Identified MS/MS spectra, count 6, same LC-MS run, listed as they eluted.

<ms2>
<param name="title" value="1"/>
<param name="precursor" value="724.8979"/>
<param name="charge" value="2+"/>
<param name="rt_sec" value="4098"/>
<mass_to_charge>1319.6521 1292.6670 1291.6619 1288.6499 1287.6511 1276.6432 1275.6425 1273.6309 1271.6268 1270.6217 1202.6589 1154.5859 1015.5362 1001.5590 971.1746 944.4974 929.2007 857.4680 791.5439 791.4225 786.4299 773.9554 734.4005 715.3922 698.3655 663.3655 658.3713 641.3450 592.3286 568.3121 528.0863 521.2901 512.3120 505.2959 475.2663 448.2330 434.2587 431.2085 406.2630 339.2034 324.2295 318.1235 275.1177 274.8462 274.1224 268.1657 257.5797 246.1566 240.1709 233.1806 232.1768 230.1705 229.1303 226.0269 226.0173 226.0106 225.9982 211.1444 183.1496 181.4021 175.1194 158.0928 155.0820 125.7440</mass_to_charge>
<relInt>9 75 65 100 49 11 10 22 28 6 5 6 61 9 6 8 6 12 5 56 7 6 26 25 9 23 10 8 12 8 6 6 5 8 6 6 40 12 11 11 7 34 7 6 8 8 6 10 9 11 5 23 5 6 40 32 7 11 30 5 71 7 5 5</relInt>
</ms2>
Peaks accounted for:
ion	m/z
y1 +R	175.1194
y3 +IC[Carbamidomethyl]	448.2330
y5 +PI	658.3713
y6 +G	715.3922
y7 +A	786.4299
y8 +A	857.4680
y9 +S	944.4974
y10 +A	1015.5362
b1 +[TMTpro]-E	434.2587
b2 +A	505.2959
b3 +S	592.3286
b4 +A	663.3655
b5 +A	734.4005
b6 +G	791.4225
b8 +PI	1001.5590
y1-17	158.0928
y2-17	318.1235
y3-17	431.2085
y5-17	641.3450
y6-17	698.3655
a1	406.2630
int GPI	268.1657
int PII	324.2295
int AGPI	339.2034
Call: [TMTpro]-EASAAGPIIC[Carbamidomethyl]R (very strong, 99%)
Molecular formula: C55[13C]7H106N16[15N]2O19S
Monoisotopic mass: 1447.7778 Da
Species: Rattus norvegicus
Measured neutral mass: 1447.781 Da

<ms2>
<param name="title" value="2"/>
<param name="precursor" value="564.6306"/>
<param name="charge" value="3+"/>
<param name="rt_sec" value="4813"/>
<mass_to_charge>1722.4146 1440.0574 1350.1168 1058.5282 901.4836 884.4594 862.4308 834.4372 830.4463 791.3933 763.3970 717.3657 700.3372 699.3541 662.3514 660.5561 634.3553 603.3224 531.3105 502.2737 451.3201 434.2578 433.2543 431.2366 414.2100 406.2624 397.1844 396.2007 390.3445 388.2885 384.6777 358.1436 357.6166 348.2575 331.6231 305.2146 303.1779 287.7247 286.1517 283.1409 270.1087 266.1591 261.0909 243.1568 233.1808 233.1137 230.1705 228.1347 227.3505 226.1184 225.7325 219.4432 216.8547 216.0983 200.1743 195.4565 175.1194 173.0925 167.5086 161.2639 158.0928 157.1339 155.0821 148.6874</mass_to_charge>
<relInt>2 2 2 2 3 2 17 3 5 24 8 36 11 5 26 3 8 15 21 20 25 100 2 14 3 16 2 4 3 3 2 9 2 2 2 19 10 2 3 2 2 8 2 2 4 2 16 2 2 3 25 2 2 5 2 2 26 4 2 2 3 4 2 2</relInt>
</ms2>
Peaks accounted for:
ion	m/z
y1 +R	175.1194
y3 +GA	303.1779
y4 +Q	431.2366
y5 +A	502.2737
y6 +T	603.3224
y7 +N	717.3657
y8 +L	830.4463
y9 +A	901.4836
b1 +[TMTpro]-E	434.2578
b2 +P	531.3105
b3 +M	662.3514
b4 +E	791.3933
b5 +A	862.4308
y1-17	158.0928
y3-17	286.1517
y4-17	414.2100
y7-18	699.3541
y7-17	700.3372
y9-17	884.4594
a1	406.2624
a3	634.3553
a4	763.3970
a5	834.4372
int TA-18	155.0821
int TA	173.0925
int NT	216.0983
int LN	228.1347
int ME	261.0909
int PME	358.1436
cleaved tag	305.2146
Call: [TMTpro]-EPMEALNTAQGAR (very strong, 99%)
Molecular formula: C64[13C]7H119N19[15N]2O24S
Monoisotopic mass: 1690.8633 Da
Species: Rattus norvegicus
Measured neutral mass: 1690.870 Da

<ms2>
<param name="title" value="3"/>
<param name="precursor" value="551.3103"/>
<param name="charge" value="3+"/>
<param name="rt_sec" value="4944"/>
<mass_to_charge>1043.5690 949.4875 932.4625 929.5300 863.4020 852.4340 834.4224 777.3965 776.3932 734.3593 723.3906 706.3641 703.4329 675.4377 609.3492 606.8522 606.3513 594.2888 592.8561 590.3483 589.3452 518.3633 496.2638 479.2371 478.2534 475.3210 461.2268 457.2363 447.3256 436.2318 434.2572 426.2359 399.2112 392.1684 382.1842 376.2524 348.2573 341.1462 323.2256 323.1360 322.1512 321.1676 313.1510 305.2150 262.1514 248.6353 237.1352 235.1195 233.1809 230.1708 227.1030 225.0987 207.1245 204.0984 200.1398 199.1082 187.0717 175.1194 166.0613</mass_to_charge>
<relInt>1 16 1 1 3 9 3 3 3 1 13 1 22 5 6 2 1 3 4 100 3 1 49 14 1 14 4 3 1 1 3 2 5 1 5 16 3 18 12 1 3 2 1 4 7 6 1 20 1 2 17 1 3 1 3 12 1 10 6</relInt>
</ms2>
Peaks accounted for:
ion	m/z
y1 +R	175.1194
y2 +S	262.1514
y3 +H	399.2112
y4 +P	496.2638
y4^2	248.6353
y5 +I	609.3492
y6 +N	723.3906
y7 +E	852.4340
y8 +P	949.4875
b1 +[TMTpro]-A	376.2524
b2 +V	475.3210
b3 +D	590.3483
b4 +I	703.4329
b6 +PE	929.5300
b7 +N	1043.5690
y3-17	382.1842
y4-18	478.2534
y4-17	479.2371
y6-17	706.3641
y7-18	834.4224
y8-17	932.4625
a1	348.2573
a2	447.3256
a4	675.4377
int PE-28	199.1082
int PH-28	207.1245
int HS	225.0987
int PE	227.1030
int PH	235.1195
int PHS	322.1512
int PEN-18	323.1360
int PEN	341.1462
cleaved tag	305.2150
Call: [TMTpro]-AVDIPENIPHSR (very strong, 99%)
Molecular formula: C66[13C]7H119N19[15N]2O22
Monoisotopic mass: 1650.9014 Da
Measured neutral mass: 1650.909 Da

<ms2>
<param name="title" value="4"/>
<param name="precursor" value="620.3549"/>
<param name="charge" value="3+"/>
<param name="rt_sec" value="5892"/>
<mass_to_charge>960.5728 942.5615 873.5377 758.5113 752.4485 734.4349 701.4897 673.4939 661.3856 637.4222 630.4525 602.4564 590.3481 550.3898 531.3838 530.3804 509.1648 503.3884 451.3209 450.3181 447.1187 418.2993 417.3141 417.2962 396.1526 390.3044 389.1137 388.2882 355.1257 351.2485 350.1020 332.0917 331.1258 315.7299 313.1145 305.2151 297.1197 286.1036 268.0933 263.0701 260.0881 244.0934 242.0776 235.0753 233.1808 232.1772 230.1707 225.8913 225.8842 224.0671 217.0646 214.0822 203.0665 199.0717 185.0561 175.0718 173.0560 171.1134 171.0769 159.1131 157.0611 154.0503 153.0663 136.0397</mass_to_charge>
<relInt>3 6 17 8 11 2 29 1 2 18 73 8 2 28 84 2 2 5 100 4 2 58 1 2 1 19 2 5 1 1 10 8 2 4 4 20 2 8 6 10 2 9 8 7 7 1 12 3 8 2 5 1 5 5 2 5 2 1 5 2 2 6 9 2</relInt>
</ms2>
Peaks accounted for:
ion	m/z
y1 +K[TMTpro]	451.3209
y2 +V	550.3898
y3 +S	637.4222
y4 +D	752.4485
b1 +[TMTpro]-I	418.2993
b2 +L	531.3838
b3 +V	630.4525
b4 +A	701.4897
b5 +G	758.5113
b6 +D	873.5377
b7 +S	960.5728
y4-18	734.4349
b7-18	942.5615
a1	390.3044
a2	503.3884
a3	602.4564
a4	673.4939
int VA	171.1134
int GD	173.0560
int DS-28	175.0718
int DS-18	185.0561
int DS	203.0665
int SM[Oxidation]-18	217.0646
int SM[Oxidation]	235.0753
int GDS-18	242.0776
int AGD	244.0934
int GDS	260.0881
int M[Oxidation]D	263.0701
int AGDS	331.1258
int DSM[Oxidation]-18	332.0917
int DSM[Oxidation]	350.1020
cleaved tag	305.2151
Call: [TMTpro]-ILVAGDSM[Oxidation]DSVK[TMTpro] (very strong, 99%)
Molecular formula: C68[13C]14H141N15[15N]4O26S
Monoisotopic mass: 1858.0367 Da
Species: Rattus norvegicus
Measured neutral mass: 1858.043 Da

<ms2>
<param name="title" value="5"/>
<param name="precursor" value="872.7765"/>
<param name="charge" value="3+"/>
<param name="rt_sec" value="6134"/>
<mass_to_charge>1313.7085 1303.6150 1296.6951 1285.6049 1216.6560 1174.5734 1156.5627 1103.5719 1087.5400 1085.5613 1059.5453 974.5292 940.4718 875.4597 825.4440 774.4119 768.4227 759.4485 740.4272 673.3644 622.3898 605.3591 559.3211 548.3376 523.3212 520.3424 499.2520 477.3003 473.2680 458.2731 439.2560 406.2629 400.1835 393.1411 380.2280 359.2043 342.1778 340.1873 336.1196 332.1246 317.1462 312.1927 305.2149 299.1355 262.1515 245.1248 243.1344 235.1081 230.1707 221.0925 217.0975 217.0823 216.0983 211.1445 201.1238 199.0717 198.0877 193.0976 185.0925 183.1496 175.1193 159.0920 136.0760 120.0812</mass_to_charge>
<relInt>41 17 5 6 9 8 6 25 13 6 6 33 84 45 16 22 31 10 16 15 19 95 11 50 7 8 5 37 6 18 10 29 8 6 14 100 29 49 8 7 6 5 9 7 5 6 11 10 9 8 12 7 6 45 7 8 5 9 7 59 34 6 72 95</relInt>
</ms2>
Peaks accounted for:
ion	m/z
y1 +R	175.1193
y2 +S	262.1515
y3 +P	359.2043
y4 +V	458.2731
y5 +T	559.3211
y6 +N	673.3644
y7 +T	774.4119
y8 +T	875.4597
y9 +V	974.5292
y10 +E	1103.5719
y11 +L	1216.6560
y12 +P	1313.7085
b1 +[TMTpro]-T	406.2629
b2 +A	477.3003
b3 +A	548.3376
b4 +G	605.3591
b5 +Y	768.4227
b6 +G	825.4440
b7 +D	940.4718
b8 +F	1087.5400
b9 +S	1174.5734
b10 +E	1303.6150
y2-17	245.1248
y3-17	342.1778
y10-18	1085.5613
b9-18	1156.5627
b10-18	1285.6049
a3	520.3424
a5	740.4272
a8	1059.5453
int PL-28	183.1496
int PS	185.0925
int GY-28	193.0976
int TN-18	198.0877
int SE-18	199.0717
int VT	201.1238
int PL	211.1445
int TN	216.0983
int SE	217.0823
int FS-18	217.0975
int GY	221.0925
int FS	235.1081
int LE	243.1344
int TTN-18	299.1355
int TTN	317.1462
int YGD	336.1196
int EPL	340.1873
int GYGD	393.1411
int PLEV	439.2560
Imm-F	120.0812
Imm-Y	136.0760
cleaved tag	305.2149
Call: [TMTpro]-TAAGYGDFSEPLEVTTNTVPSR (very strong, 99%)
Molecular formula: C108[13C]7H179N27[15N]2O40
Monoisotopic mass: 2615.3040 Da
Species: Rattus norvegicus
Measured neutral mass: 2615.308 Da

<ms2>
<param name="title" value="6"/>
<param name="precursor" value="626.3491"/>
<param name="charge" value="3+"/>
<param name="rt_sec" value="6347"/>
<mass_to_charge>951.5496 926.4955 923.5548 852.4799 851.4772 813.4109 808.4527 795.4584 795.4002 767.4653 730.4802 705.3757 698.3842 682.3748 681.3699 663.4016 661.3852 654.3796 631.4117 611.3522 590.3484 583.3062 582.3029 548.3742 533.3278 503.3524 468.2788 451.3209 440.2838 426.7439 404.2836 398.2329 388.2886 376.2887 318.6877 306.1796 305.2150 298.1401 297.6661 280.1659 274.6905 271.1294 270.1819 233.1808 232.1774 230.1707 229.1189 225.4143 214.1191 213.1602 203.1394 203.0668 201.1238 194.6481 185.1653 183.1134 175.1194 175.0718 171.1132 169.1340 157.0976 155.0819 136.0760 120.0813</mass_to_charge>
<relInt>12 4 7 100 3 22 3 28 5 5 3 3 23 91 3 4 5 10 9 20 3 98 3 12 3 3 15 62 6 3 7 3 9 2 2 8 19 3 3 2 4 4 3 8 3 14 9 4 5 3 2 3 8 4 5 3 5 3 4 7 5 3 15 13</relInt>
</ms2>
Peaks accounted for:
ion	m/z
y1 +K[TMTpro]	451.3209
y2 +C[Carbamidomethyl]	611.3522
y2^2	306.1796
y3 +S	698.3842
y4 +D	813.4109
y5 +I	926.4955
b1 +[TMTpro]-Y	468.2788
b2 +D	583.3062
b3 +V	682.3748
b4 +L	795.4584
b5 +G	852.4799
b6 +V	951.5496
y2-17^2	297.6661
y4-18	795.4002
a1	440.2838
a3	654.3796
a4	767.4653
a6	923.5548
int GV	157.0976
int LG	171.1132
int DS-28	175.0718
int VL-28	185.1653
int ID-28	201.1238
int DS	203.0668
int VL	213.1602
int ID	229.1189
int VLG	270.1819
Imm-Y	136.0760
cleaved tag	305.2150
Call: [TMTpro]-YDVLGVIDSC[Carbamidomethyl]K[TMTpro] (very strong, 99%)
Molecular formula: C71[13C]14H139N15[15N]4O25S
Monoisotopic mass: 1876.0261 Da
Species: Rattus norvegicus
Measured neutral mass: 1876.025 Da

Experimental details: The sample was taken from Rattus norvegicus. The sample: material: whole brain. Cleaved with trypsin. The peptide ions were fragmented by HCD; the mass spectrometer was Orbitrap Fusion.